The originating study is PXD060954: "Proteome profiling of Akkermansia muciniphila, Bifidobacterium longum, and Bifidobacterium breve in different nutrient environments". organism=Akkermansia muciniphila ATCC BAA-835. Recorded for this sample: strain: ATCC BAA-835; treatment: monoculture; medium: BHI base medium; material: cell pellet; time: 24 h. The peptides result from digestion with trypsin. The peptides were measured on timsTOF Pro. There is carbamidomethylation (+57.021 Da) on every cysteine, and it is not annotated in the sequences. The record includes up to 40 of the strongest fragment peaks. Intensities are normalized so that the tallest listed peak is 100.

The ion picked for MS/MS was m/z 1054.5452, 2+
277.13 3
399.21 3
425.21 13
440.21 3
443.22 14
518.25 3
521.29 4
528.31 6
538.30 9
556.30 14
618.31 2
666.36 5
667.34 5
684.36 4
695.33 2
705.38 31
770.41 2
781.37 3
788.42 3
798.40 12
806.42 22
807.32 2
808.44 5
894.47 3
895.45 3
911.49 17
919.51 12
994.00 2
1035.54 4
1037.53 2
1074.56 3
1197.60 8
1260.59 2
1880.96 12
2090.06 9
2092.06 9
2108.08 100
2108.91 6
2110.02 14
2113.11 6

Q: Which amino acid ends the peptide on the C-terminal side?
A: Lysine (K)

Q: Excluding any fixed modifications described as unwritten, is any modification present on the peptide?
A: Negative.

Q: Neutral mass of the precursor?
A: The m/z less the proton mass (1.00728), all multiplied by 2, is 2107.076 Da.

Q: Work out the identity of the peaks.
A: y5 (521.29), y7 +PS (705.38), y8 +T (806.42), y9 +I (919.51), y11 +YD (1197.60), y17 (1880.96), b4 (443.22), b5 +I (556.30), b6 +Q (684.36), b7 +N (798.40), b8 +L (911.49), b9 +Y (1074.56), y8-H2O (788.42), b4-H2O (425.21), b5-H2O (538.30), b6-H2O (666.36), b6-NH3 (667.34), b8-NH3 (894.47), a5 (528.31), a7 (770.41), parent (2108.08)

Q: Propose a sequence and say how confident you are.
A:
* NINTIQNLYDITPSSSLSK (prob. 99%)

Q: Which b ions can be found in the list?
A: b4, b5, b6, b7, b8 and b9.

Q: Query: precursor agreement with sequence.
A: From the calculated m/z, 1054.5471, an error of -1.8 ppm follows.